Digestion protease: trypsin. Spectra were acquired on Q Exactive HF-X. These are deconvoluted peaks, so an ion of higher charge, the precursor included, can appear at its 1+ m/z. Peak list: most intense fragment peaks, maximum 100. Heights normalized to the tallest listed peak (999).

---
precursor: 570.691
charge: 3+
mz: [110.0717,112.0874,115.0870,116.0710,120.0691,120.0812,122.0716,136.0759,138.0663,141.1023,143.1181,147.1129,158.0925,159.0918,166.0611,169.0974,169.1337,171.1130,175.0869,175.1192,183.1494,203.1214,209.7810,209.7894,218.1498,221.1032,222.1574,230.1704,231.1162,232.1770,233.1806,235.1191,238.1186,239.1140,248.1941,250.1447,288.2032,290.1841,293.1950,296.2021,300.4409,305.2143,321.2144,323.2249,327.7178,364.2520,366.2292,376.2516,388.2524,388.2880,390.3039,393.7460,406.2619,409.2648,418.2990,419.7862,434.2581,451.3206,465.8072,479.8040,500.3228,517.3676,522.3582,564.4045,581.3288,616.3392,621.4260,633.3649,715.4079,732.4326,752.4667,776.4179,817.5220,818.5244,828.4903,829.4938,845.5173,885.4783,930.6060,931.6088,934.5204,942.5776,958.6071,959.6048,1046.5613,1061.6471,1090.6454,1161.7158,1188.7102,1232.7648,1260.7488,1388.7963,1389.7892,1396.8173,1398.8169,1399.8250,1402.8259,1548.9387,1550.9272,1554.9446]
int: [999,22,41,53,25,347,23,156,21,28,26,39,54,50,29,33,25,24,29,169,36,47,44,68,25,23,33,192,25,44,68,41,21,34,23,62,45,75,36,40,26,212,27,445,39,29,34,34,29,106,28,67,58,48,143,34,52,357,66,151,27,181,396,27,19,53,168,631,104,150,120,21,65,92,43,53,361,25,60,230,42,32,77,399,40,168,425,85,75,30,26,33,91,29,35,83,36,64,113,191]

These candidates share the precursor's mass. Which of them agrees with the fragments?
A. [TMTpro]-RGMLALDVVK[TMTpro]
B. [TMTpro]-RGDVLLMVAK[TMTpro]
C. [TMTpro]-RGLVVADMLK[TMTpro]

Option B. Compare the matched b and y ions: 1 for A, 10 for B and 2 for C.

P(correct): 0.99
Assigned peaks: 112.0874 immonium R-NH3, 305.2143 cleaved tag, 451.3206 y1, 479.8040 b6²⁺, 500.3228 b2-H2O, 522.3582 y2, 616.3392 b3-NH3, 621.4260 y3, 633.3649 b3, 715.4079 b4-NH3, 732.4326 b4, 752.4667 y4, 817.5220 a5, 828.4903 b5-NH3, 845.5173 b5, 930.6060 a6, 958.6071 b6, 1188.7102 b8